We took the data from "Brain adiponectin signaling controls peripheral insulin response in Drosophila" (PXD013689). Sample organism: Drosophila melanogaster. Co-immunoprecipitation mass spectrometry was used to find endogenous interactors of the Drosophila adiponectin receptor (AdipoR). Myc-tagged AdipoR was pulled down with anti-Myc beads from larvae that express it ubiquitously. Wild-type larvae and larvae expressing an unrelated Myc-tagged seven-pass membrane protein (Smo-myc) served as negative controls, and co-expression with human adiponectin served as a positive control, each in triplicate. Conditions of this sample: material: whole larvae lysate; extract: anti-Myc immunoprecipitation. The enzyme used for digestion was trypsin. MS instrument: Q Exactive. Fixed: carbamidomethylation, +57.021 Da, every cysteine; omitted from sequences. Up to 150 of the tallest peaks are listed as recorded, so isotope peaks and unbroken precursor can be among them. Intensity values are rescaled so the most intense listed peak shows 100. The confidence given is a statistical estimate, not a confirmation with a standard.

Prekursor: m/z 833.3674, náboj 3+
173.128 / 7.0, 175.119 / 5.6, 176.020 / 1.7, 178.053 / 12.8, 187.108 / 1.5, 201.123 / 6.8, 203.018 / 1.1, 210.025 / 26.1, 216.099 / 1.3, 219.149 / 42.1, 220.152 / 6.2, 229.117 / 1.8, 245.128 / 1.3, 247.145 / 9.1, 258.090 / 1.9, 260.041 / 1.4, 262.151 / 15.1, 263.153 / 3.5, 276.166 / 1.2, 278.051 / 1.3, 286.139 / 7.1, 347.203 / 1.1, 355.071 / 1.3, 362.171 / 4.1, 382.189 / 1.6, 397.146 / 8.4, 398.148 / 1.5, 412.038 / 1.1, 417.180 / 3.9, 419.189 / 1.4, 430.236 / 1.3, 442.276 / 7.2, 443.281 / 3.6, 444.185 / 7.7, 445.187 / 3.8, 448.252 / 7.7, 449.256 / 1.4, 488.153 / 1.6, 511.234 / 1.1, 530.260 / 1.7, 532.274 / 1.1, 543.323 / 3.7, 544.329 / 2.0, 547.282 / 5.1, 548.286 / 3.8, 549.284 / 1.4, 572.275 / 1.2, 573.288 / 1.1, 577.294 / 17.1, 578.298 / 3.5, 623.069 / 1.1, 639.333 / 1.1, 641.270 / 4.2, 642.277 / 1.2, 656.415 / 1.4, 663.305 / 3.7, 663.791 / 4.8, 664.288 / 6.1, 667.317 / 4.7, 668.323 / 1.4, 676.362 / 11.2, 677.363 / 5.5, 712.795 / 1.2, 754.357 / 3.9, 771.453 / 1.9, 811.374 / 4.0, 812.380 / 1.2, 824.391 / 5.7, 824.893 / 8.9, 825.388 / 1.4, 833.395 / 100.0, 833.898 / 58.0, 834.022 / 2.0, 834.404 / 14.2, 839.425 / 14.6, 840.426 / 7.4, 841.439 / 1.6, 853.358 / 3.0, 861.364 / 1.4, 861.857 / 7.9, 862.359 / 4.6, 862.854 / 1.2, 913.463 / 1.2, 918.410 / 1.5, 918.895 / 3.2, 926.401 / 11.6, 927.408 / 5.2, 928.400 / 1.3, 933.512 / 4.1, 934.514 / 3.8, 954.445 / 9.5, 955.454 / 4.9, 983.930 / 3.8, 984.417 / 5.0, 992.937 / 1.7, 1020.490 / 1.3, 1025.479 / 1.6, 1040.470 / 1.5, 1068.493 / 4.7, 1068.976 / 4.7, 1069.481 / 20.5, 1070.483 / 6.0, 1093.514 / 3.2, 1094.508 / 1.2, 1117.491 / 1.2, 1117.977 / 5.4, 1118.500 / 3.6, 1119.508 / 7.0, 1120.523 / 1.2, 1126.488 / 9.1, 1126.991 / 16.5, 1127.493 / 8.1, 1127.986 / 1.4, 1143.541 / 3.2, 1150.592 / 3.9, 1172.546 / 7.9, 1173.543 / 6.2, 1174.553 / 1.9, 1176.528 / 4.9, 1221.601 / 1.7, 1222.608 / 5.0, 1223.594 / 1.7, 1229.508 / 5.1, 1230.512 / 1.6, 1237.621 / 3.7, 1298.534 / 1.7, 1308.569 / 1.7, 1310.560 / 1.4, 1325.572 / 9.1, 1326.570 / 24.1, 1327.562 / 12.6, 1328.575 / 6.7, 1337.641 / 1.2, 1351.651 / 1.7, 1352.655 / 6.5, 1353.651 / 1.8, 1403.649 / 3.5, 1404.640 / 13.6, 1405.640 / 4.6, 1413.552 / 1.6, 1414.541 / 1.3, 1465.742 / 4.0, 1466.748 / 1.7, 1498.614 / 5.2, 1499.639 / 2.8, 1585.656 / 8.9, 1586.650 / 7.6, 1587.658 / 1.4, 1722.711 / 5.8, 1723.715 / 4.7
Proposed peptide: FVDGLMIHSGDPCN[+0.9840]DYVETATR
ID confidence: 0.99
Elemental formula: C106H160N28O38S2 | Explained intensity: 45% | Bonds covered: 19 of 21 | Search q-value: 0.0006 | Residues the ladder does not order: F1-V2, G10-D11
What each peak is: y1 (175.119); VE-CO internal (201.123); a2 (219.149); a2 M+1 (220.152); VE internal (229.117); b2 (247.145); PC internal (258.090); y2 (276.166); DGL internal (286.139); y3 (347.203); b3 (362.171); MIH internal (382.189); HSGD internal (397.146); HSGD internal M+1 (398.148); DGLM internal (417.180); b4 (419.189); y4-H2O (430.236); y4 (448.252); y4 M+1 (449.256); b5 (532.274); y5 (577.294); y5 M+1 (578.298); y11^2 (663.791); y11^2 M+1 (664.288); y6 (676.362); y6 M+1 (677.363); y12-NH3^2 (712.795); y7 (839.425); y7 M+1 (840.426); y15-NH3^2 (853.358); y15^2 (861.857); y15^2 M+1 (862.359); y15^2 M+2 (862.854); b8 (913.463); y16^2 (918.410); y8 (954.445); y8 M+1 (955.454); y17^2 (983.930); y18^2 (1040.470); y19^2 (1068.976); y9 (1069.481); y9 M+1 (1070.483); y20-H2O^2 (1117.491); y20-NH3^2 (1117.977); y20^2 (1126.488); y20^2 M+1 (1126.991); y20^2 M+2 (1127.493); y20^2 M+3 (1127.986); b11 (1172.546); b11 M+1 (1173.543); b11 M+2 (1174.553); y10 (1229.508); y10 M+1 (1230.512); y11-H2O (1308.569); y11 (1326.570); y11 M+1 (1327.562); y11 M+2 (1328.575); y13 (1498.614); y14 (1585.656); y14 M+1 (1586.650); y14 M+2 (1587.658); y15 (1722.711); y15 M+1 (1723.715)